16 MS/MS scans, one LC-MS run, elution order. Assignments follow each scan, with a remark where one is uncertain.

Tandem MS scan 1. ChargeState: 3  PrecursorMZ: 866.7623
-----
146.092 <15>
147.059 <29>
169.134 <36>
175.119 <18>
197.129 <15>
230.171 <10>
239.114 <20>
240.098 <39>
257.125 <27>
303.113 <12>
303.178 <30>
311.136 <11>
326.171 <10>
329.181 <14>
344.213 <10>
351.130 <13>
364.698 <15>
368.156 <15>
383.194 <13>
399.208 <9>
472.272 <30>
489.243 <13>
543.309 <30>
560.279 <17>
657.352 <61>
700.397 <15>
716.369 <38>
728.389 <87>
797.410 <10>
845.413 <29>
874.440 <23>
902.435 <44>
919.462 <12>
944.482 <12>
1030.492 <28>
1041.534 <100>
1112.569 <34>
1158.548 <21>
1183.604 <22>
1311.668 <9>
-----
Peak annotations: internal PV-CO (169.134), y1 (175.119), internal PV (197.129), tag ion (230.171), internal QQ (257.125), internal C[+71.0371]Q (303.113), y2 (303.178), internal PVE (326.171), b1 (344.213), internal PVEG (383.194), b2 (472.272), y4 (489.243), b3 (543.309), y5 (560.279), b4 (657.352), a5 (700.397), y7 (716.369), b5 (728.389), y8 (845.413), a6 (874.440), b6 (902.435), y9 (944.482), b7 (1030.492), y10 (1041.534), y11 (1112.569), b8 (1158.548), y12 (1183.604), y13 (1311.668)
What it could be:
1. [+229.1629]-NQANAC[+71.0371]QQQQAAPVEGVAGEQR as its M+1 isotope [high, 90%]
Taxon: Homo sapiens

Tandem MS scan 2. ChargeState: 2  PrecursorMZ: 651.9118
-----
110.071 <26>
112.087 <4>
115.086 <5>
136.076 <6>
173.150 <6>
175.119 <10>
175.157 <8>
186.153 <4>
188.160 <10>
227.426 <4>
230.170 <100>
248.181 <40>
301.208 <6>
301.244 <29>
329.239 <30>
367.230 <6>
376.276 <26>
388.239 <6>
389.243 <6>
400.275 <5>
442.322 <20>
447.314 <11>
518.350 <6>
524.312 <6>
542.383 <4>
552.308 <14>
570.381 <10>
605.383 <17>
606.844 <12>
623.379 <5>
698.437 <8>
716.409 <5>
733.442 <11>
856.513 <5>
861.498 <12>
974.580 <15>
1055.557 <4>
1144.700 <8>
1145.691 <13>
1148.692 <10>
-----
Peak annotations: tag ion (230.170), a1 (301.244), b1 (329.239), y1 (376.276), b2 (400.275), y2 (447.314), y3 (518.350), a4 (542.383), b4 (570.381), y4 (605.383), b6 (698.437), y6-NH3 (716.409), y6 (733.442), b8 (856.513), y9 (974.580)
What it could be:
1. (+229.16)-VAGIAGSAAK(+229.16) [very high, 99%]
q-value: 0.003
Taxon: Homo sapiens

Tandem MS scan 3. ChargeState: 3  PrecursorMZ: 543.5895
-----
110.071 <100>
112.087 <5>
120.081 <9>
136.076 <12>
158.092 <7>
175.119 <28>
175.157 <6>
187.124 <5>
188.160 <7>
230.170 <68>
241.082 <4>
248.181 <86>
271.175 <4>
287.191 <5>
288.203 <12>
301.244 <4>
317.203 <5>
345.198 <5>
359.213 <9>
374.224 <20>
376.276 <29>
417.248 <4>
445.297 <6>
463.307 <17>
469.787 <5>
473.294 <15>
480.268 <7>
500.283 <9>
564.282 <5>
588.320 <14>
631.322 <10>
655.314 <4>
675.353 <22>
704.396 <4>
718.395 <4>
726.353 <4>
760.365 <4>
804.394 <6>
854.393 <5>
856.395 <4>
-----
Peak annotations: Imm-R-NH3 (112.087), y1-NH3 (158.092), y1 (175.119), tag ion (230.170), y2-NH3 (271.175), b1 (287.191), y2 (288.203), b2 (374.224), y3 (417.248), a3 (445.297), b3 (473.294), y4-CH4SO (500.283), y4 (564.282), y5-CH4SO (631.322), b5 (675.353), y6-CH4SO (760.365), b6 (804.394)
What it could be:
1. (+229.16)-GSVSDEEMM(+15.99)ELR as its M+1 isotope [high, 85%]
2. (+229.16)-GSVSDEEM(+15.99)MELR as its M+1 isotope [very low, 15%]
The site of the modification is ambiguous.
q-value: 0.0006
Taxon: Homo sapiens

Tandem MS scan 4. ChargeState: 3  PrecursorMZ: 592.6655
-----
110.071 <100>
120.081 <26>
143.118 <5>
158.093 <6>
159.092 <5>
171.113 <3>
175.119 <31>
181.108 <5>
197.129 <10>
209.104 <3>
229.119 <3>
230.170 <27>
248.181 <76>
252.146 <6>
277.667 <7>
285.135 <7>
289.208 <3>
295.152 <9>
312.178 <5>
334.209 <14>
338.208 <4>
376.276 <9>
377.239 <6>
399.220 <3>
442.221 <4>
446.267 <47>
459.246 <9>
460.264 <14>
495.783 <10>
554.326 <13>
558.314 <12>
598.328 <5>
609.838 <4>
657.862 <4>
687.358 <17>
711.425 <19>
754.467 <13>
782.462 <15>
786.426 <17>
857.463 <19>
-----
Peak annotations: Imm-H (110.071), Imm-F (120.081), internal LG-CO (143.118), y1-NH3 (158.093), internal LG (171.113), y1 (175.119), internal AH-CO (181.108), internal AH (209.104), internal VE (229.119), tag ion (230.170), internal FH (285.135), y2-NH3 (295.152), y2 (312.178), y3-NH3 (442.221), y3 (459.246), b7^2+ (460.264), b8^2+ (495.783), y4 (558.314), b10^2+ (609.838), y5 (687.358), b5 (711.425), a6 (754.467), b6 (782.462), y6 (786.426), y7 (857.463)
What it could be:
1. (+229.16)-Q(-17.03)LLGSAHAVEVFHR [moderate, 70%]

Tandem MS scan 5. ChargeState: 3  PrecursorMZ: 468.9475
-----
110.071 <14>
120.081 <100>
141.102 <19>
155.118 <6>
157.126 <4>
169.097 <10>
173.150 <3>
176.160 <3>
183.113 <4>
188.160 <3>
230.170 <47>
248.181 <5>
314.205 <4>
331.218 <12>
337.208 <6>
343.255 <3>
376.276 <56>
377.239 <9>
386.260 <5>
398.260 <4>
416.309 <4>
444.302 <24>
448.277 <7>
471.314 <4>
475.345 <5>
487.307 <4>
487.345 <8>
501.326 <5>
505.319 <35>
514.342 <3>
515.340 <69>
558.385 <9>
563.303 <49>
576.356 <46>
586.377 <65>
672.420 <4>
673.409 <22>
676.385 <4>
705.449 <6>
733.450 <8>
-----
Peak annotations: Imm-F (120.081), tag ion (230.170), y1 (376.276), b1 (377.239), b2 (448.277), y2 (475.345), y3 (558.385), b3 (563.303), y4 (672.420), b4 (676.385)
What it could be:
1. (+229.16)-FADIGNT(-18.01)VK(+229.16) [high, 90%]
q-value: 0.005
Taxon: Homo sapiens

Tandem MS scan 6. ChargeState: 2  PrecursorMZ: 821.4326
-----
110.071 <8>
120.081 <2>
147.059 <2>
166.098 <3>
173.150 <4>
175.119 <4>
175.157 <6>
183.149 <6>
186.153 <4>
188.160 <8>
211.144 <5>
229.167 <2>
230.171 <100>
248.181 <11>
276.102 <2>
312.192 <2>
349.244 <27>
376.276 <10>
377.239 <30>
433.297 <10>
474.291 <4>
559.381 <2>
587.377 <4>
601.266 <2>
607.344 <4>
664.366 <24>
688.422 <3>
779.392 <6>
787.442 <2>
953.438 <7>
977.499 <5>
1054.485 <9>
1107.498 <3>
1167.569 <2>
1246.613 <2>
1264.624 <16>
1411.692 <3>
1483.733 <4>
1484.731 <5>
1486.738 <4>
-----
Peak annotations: Imm-F (120.081), internal PL-CO (183.149), internal PL (211.144), tag ion (230.171), internal TC[+71.0371] (276.102), internal PLT (312.192), a1 (349.244), y1 (376.276), b1 (377.239), y2 (433.297), b2 (474.291), a3 (559.381), b3 (587.377), internal PLTC[+71.0371]D (601.266), y3 (607.344), y4 (664.366), b4 (688.422), y5 (779.392), y6 (953.438), b6 (977.499), y7 (1054.485), y8 (1167.569), y9-H2O (1246.613), y9 (1264.624)
What it could be:
1. [+229.1629]-FPLTC[+71.0371]DGC[+71.0371]GK[+229.1629] as its M+1 isotope [high, 90%]
Taxon: Homo sapiens

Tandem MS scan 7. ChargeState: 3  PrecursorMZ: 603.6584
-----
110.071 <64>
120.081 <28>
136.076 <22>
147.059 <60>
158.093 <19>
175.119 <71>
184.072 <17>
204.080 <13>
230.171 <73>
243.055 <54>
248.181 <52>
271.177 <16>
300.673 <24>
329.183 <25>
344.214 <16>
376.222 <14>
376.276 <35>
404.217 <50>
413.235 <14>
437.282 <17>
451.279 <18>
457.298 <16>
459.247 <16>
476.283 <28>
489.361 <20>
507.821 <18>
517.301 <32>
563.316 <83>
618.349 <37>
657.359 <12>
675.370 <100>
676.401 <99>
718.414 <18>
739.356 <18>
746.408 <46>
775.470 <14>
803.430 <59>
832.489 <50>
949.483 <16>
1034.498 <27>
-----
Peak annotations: y1-NH3 (158.093), y1 (175.119), tag ion (230.171), y2-NH3 (271.177), a1 (376.222), b1 (404.217), y4 (476.283), b2 (517.301), y5 (563.316), b3 (618.349), b4-H2O (657.359), b4 (675.370), y6 (676.401), a5 (718.414), b5 (746.408), y7 (775.470), b6 (803.430), y8 (832.489), b8 (1034.498)
What it could be:
1. [+229.1629]-C[+71.0371]LTGAGC[+71.0371]GVLSSTLR [high, 90%]
Taxon: Homo sapiens

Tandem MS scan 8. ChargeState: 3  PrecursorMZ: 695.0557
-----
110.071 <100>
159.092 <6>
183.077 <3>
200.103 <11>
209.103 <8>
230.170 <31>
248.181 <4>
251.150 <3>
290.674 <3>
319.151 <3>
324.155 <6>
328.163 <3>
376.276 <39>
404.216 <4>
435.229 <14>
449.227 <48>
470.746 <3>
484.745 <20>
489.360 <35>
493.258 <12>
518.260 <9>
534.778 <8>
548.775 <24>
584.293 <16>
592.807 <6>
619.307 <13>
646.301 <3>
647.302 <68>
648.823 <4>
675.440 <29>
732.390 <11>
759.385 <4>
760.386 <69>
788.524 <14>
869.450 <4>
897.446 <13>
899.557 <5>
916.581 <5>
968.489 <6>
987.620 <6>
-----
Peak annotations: Imm-H (110.071), Imm-W (159.092), internal AQ (200.103), internal HA (209.103), tag ion (230.170), internal IH (251.150), internal QAQ (328.163), y1 (376.276), b1 (404.216), b5^2+ (449.227), b6^2+ (484.745), y2 (489.360), b2 (518.260), b7^2+ (548.775), b8^2+ (584.293), a3 (619.307), b3 (647.302), y3 (675.440), a4 (732.390), b4 (760.386), y4 (788.524), a5 (869.450), b5 (897.446), y5-NH3 (899.557), y5 (916.581), b6 (968.489), y6 (987.620)
What it could be:
1. [+229.1629]-C[+71.0371]NEIHAQAQLWLK[+229.1629] [high, 90%]
Taxon: Homo sapiens

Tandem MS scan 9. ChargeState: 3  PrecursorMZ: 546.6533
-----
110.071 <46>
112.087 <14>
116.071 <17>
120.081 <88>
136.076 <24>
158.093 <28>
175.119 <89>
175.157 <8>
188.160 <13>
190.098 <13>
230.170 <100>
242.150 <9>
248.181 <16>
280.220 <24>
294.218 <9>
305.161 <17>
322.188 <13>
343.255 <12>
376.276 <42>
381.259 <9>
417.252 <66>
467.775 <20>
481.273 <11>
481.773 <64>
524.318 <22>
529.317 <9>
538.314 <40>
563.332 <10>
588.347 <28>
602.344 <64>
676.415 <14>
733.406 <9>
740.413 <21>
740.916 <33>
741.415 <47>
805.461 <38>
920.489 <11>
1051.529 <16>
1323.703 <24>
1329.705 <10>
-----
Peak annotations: Imm-R-NH3 (112.087), Imm-F (120.081), y1-NH3 (158.093), y1 (175.119), tag ion (230.170), internal LQ (242.150), b1^2+ (294.218), y2-NH3 (305.161), y2 (322.188), b3^2+ (417.252), b4^2+ (481.773), b5^2+ (538.314), y4 (563.332), b6^2+ (602.344), y5 (676.415), y6 (805.461), y7 (920.489), y8 (1051.529)
What it could be:
1. (+229.16)-K(+229.16)MDELQLFR [very high, 99%]
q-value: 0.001
Taxon: Homo sapiens

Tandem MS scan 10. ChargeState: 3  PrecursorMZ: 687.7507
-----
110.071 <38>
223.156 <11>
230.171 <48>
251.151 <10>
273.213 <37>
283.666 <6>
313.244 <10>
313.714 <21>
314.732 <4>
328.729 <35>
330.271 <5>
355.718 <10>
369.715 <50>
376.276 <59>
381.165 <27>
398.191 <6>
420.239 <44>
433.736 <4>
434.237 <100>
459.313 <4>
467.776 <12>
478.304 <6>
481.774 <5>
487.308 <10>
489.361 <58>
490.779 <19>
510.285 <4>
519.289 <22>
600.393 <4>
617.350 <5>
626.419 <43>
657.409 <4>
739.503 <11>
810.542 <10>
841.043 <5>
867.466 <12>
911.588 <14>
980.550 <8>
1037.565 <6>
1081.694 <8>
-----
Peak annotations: Imm-H (110.071), internal LH-CO (223.156), tag ion (230.171), internal LH (251.151), y3^2+ (313.714), b2^2+ (369.715), y1 (376.276), b1 (381.165), b3^2+ (434.237), internal K[+229.1629]E-CO (459.313), b4-H2O^2+ (481.774), internal K[+229.1629]E (487.308), y2 (489.361), b4^2+ (490.779), b5-H2O^2+ (510.285), b5^2+ (519.289), internal K[+229.1629]EL (600.393), b7-H2O^2+ (617.350), y3 (626.419), y4 (739.503), y5 (810.542), y11^2+ (841.043), b3 (867.466), y6 (911.588), b4 (980.550), b5 (1037.565), y8 (1081.694)
What it could be:
1. [+229.1629]-C[+47.9847]K[+229.1629]ELGITALHIK[+229.1629] [low, 40%]

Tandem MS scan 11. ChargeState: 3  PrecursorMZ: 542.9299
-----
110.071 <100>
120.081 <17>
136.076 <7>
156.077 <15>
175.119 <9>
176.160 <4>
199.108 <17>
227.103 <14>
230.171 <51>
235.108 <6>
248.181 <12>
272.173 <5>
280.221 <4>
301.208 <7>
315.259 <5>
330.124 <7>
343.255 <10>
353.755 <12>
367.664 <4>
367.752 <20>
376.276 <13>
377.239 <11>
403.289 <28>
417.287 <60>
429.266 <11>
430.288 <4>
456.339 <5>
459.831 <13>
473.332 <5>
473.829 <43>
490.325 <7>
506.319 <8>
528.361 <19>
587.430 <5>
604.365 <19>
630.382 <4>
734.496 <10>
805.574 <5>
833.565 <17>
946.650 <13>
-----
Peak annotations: Imm-H (110.071), Imm-F (120.081), y1 (156.077), tag ion (230.171), y2 (330.124), b1 (377.239), b2 (490.325), b3 (604.365)
What it could be:
1. [+229.1629]-FLNM[+15.9949]ETMALC[+71.0371]H as its M+1 isotope [very low, 20%]
2. [+229.1629]-FLNMETM[+15.9949]ALC[+71.0371]H as its M+1 isotope [very low, 15%]
The site of the modification is ambiguous.

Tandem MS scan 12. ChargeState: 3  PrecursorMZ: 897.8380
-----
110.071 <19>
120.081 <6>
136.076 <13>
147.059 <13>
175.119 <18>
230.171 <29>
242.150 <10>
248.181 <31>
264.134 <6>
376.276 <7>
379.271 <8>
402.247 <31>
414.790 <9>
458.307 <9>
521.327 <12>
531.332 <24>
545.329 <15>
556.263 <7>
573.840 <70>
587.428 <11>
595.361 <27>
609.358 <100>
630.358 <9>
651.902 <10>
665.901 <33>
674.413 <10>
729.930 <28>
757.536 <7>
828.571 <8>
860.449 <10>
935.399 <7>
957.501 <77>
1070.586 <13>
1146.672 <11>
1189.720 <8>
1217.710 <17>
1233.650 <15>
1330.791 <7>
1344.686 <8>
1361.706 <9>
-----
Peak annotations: Imm-Y (136.076), y1 (175.119), tag ion (230.171), internal IQ (242.150), b3^2+ (379.271), y3 (402.247), b4^2+ (414.790), b5^2+ (458.307), b6^2+ (545.329), internal PTELD (556.263), b7^2+ (573.840), b1 (587.428), b8^2+ (609.358), y5 (630.358), b9^2+ (665.901), b10^2+ (729.930), b3 (757.536), b4 (828.571), y7 (860.449), y8 (957.501), y9 (1070.586), b7 (1146.672), a8 (1189.720), b8 (1217.710), y10 (1233.650), b9 (1330.791), y11-NH3 (1344.686), y11 (1361.706)
What it could be:
1. [+229.1629]-K[+229.1629]VAASC[+71.0371]GAIQYIPTELDQVR [high, 90%]
Taxon: Homo sapiens

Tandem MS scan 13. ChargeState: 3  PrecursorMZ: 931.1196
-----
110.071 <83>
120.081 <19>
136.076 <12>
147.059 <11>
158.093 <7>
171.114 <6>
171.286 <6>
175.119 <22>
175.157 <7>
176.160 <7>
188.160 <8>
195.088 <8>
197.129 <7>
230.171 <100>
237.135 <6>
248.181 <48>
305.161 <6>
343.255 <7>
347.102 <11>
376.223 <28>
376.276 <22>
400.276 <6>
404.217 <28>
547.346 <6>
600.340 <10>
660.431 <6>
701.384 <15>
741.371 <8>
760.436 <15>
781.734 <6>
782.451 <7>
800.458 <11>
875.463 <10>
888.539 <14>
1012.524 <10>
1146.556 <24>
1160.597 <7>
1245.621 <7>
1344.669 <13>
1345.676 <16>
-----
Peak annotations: Imm-H (110.071), Imm-F (120.081), y1-NH3 (158.093), y1 (175.119), internal HG (195.088), internal PV (197.129), tag ion (230.171), internal VH (237.135), y2-NH3 (305.161), internal C[+71.0371]GD (347.102), a1 (376.223), b1 (404.217), b3 (600.340), b4 (701.384), y6-CH4SO (760.436), b5-H2O (782.451), b5 (800.458), y7-CH4SO (875.463), y8-CH4SO (1012.524), b8 (1146.556), b9 (1245.621), y11-CH4SO (1344.669), y11-CH4SO 13C (1345.676)
What it could be:
1. [+229.1629]-C[+71.0371]PVTVC[+71.0371]GDVHGQFHDLM[+15.9949]ELFR as its M+1 isotope [high, 90%]

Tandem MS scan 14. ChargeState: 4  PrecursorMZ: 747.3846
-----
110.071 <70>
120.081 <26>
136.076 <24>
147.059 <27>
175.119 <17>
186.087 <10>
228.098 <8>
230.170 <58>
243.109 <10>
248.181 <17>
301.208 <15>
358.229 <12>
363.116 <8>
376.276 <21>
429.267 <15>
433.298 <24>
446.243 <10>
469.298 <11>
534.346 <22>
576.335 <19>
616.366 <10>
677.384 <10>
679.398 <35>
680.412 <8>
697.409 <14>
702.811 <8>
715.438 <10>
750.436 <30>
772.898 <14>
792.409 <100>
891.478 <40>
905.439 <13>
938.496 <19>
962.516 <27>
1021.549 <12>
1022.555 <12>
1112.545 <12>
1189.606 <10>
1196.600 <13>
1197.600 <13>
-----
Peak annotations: none made
What it could be: unassigned

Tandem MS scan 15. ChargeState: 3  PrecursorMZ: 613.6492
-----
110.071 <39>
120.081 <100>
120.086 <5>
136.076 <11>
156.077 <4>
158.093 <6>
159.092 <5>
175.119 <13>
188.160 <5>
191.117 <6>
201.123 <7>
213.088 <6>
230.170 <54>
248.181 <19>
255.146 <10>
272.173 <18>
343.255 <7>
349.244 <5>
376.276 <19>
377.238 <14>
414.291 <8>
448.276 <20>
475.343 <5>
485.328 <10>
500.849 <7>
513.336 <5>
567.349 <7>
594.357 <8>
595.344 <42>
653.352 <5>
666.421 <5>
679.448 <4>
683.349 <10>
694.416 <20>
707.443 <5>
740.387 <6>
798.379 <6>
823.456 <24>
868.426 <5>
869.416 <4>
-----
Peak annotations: Imm-F (120.081), y1-NH3 (158.093), y1 (175.119), tag ion (230.170), y2-NH3 (255.146), y2 (272.173), a1 (349.244), b1 (377.238), b2 (448.276), a3 (567.349), b3 (595.344), a4 (666.421), y6 (683.349), b4 (694.416), y7 (798.379), b5 (823.456), y8 (869.416)
What it could be:
1. (+229.16)-FAFVEFADQN(-17.03)SVPR [low, 40%]
2. (+229.16)-FAFVEFADQ(-17.03)NSVPR [very low, 30%]
The site of the modification is ambiguous.

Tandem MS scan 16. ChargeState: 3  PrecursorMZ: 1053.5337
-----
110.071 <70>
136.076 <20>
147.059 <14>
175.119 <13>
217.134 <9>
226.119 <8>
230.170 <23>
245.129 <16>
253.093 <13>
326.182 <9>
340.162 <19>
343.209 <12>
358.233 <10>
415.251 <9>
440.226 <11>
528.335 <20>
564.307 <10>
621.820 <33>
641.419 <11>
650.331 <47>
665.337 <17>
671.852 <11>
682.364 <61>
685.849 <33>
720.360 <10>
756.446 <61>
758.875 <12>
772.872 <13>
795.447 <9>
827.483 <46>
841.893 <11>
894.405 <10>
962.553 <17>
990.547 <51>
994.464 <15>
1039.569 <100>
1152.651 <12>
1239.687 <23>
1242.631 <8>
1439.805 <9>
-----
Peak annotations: Imm-H (110.071), Imm-Y (136.076), y1 (175.119), internal PF-CO (217.134), internal PQ (226.119), tag ion (230.170), internal PF (245.129), internal HD (253.093), y3-NH3 (326.182), internal PQN (340.162), y3 (343.209), b1 (358.233), b2 (415.251), y4-NH3 (440.226), b3 (528.335), b8^2+ (564.307), b9^2+ (621.820), b4 (641.419), b10^2+ (650.331), y6-NH3 (665.337), y6 (682.364), b11^2+ (685.849), b5 (756.446), b12^2+ (772.872), y7 (795.447), b6 (827.483), b14-H2O^2+ (894.405), a7 (962.553), b7 (990.547), b16-H2O^2+ (994.464), y9 (1039.569), y10 (1152.651), y11 (1239.687), b9 (1242.631), y13 (1439.805)
What it could be:
1. [+229.1629]-QGLLDAYHDGAC[+71.0371]C[+71.0371]SLSIPFIPQNPAR as its M+1 isotope [high, 90%]
Taxon: Homo sapiens

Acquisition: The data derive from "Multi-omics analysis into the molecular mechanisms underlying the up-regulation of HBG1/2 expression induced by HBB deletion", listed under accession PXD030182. organism=Homo sapiens. Sample conditions: strain: HUDEP2; material: cells; mixed conditions: wild type and HBB knockout. Proteolytic enzyme: trypsin. The measurements used LTQ Orbitrap as the mass spectrometer and HCD for fragmentation.